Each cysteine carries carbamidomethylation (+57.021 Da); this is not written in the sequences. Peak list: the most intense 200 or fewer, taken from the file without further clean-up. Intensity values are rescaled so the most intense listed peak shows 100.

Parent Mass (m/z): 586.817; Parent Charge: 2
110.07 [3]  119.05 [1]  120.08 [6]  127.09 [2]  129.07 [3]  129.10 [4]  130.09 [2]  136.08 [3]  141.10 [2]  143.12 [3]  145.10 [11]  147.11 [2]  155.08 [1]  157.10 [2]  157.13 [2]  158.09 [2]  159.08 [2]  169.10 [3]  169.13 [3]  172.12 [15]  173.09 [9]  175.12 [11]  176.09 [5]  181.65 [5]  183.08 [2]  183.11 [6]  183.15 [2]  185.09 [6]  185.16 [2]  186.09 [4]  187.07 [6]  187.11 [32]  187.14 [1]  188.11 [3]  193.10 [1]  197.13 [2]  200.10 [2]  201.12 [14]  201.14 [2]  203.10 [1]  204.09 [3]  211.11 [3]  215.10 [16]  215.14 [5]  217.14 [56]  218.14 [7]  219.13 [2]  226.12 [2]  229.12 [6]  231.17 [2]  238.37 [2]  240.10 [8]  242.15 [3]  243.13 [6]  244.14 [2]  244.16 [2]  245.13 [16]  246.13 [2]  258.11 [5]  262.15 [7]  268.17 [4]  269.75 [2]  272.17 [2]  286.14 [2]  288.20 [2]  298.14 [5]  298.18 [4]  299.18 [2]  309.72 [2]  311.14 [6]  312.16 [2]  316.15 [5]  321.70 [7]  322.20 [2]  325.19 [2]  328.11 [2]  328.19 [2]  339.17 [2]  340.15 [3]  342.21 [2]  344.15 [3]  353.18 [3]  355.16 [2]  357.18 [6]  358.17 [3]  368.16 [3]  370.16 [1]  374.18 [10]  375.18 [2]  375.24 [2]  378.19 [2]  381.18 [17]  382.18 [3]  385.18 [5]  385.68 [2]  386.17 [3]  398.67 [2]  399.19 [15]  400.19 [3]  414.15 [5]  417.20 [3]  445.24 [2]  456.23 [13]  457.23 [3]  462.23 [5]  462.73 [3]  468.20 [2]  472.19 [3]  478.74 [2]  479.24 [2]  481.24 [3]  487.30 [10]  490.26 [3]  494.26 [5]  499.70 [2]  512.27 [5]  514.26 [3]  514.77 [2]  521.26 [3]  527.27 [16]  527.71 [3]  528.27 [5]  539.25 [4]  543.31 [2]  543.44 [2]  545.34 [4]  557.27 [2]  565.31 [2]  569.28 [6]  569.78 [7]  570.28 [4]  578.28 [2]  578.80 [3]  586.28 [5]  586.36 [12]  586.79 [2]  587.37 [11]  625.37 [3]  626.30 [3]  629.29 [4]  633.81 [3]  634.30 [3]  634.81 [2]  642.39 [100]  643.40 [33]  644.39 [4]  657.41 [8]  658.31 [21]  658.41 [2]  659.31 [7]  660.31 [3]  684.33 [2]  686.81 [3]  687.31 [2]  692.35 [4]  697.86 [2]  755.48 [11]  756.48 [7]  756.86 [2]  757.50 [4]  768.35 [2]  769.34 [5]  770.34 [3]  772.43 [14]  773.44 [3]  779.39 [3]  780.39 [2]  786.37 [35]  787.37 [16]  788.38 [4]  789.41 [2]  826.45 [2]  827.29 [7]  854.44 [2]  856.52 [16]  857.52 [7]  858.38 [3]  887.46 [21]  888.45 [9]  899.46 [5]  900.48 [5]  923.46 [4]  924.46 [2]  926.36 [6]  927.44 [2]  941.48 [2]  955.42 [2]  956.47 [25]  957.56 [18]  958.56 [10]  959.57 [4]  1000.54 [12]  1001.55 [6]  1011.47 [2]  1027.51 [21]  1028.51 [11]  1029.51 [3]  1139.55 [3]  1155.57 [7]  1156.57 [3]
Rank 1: TALDDAVAQLR
P(correct): 0.90
Mods: none
Calculated monoisotopic mass: 1171.6197 Da
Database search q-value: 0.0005
Species: Mycobacterium tuberculosis
Precursor neutral mass: 1171.619 Da
Residues the ladder does not order: T1-A2, A6-V7, A8-Q9
Marked peaks:
m/z 887.46: y8
m/z 772.43: y7
m/z 1000.54: y9
m/z 145.10: a2
m/z 175.12: y1
m/z 487.30: y4
m/z 173.09: b2
m/z 657.41: y6
m/z 1001.55: y9 iso1
m/z 268.17: b3-H2O
m/z 658.41: y6 iso1
m/z 288.20: y2
m/z 158.09: y1-NH3
m/z 155.08: b2-H2O
Another precursor seems to contribute: MLEVEQAGIQMAGHSR [z=3] - b2 245.13, y2 262.15, b3 374.18, y4 456.23, y5 527.27, y6 658.31, y7 786.37, y8 899.46, y9 956.47, y10 1027.51, y11 1155.57

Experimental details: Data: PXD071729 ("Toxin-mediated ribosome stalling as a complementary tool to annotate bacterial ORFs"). Sample origin: Mycobacterium tuberculosis H37Rv. Enzymatic digestion was performed using trypsin. The spectra were recorded on Orbitrap Eclipse.